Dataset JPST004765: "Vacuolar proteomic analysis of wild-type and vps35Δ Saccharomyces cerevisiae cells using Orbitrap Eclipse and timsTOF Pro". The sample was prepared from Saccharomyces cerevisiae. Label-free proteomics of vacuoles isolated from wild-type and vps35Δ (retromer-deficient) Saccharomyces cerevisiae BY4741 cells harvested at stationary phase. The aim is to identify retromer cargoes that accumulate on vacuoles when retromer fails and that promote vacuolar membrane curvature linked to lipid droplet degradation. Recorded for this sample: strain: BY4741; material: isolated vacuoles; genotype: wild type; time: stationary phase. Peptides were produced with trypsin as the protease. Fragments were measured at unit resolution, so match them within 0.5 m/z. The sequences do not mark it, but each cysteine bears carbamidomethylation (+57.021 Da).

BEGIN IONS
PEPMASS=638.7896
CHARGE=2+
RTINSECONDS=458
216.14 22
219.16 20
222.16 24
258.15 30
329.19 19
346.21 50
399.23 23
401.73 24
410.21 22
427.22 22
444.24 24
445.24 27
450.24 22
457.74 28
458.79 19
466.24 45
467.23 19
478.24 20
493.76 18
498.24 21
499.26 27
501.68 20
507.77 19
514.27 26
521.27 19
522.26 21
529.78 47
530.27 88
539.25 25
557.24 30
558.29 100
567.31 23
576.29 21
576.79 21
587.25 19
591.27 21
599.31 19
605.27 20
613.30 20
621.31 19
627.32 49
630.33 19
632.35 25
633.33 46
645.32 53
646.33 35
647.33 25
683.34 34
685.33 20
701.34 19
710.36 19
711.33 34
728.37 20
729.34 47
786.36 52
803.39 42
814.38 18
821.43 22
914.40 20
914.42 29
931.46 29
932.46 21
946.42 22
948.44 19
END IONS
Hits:
1. TNIDNSTGQAGQA	99%
Monoisotopic mass: 1275.5691 Da
Precursor error: -3.5 ppm
Cleavages seen: 7 of 12
Source protein: Ras-like protein 2 (RAS2, P01120)
Position in protein: 257-269
Order not fixed by the main ion series: T1-N2, T7-G8, A10-A13
Peak identities: 216.14 b2+ | 258.15 y3-NH3+ | 329.19 b3+ | 346.21 y4+ | 427.22 b4-NH3+ | 444.24 b4+ | 514.27 y6-NH3+ | 530.27 a5+ | 558.29 b5+ | 627.32 b6-H2O+ | 632.35 y7+ | 645.32 b6+ | 701.34 y8-H2O+ | 728.37 b7-H2O+ | 729.34 b7-NH3+ | 786.36 b8-NH3+ | 803.39 b8+ | 914.42 b9-NH3+ | 931.46 b9+ | 932.46 b9+ M+1 | 948.44 y10+